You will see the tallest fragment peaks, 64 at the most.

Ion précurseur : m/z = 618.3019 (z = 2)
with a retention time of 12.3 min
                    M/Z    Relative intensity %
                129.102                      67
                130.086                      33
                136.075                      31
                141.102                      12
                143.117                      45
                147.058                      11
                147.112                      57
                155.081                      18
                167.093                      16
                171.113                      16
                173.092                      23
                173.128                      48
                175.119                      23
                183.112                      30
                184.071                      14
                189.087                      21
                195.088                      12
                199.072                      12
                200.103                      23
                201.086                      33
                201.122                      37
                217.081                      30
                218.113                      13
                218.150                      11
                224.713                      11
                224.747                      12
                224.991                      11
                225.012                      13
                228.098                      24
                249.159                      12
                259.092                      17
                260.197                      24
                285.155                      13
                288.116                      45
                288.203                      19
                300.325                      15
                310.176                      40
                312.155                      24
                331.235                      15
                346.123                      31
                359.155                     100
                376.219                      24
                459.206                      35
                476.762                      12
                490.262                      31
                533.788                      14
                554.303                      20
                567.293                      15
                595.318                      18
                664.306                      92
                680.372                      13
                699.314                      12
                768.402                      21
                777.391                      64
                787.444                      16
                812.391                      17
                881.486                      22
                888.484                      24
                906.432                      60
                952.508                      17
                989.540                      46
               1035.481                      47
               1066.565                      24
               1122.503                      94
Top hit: ISEEIC[Propionamide]NSAAK [very likely]
Modifications: propionamide on C6
Elemental formula: C50H86N14O20S
Theoretical neutral mass: 1234.5864 Da
Error: +2.3 ppm
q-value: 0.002
Neutral mass: 1234.589 Da
Ions assigned: 129.10 -> y1-H2O | 130.09 -> y1-NH3 | 147.11 -> y1 | 173.13 -> a2 | 183.11 -> b2-H2O | 201.12 -> b2 | 218.15 -> y2 | 312.16 -> b3-H2O | 346.12 -> internal SEE | 376.22 -> y4 | 459.21 -> b4 | 490.26 -> y5 | 664.31 -> y6 | 777.39 -> y7 | 906.43 -> y8 | 1035.48 -> y9 | 1122.50 -> y10

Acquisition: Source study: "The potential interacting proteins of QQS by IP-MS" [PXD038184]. This one is from Arabidopsis thaliana. The sample: material: anthers; time: flower stage 12-15; extract: immunoprecipitate. Proteins were subjected to digestion with trypsin. The measurements used LTQ as the mass spectrometer and HCD for fragmentation.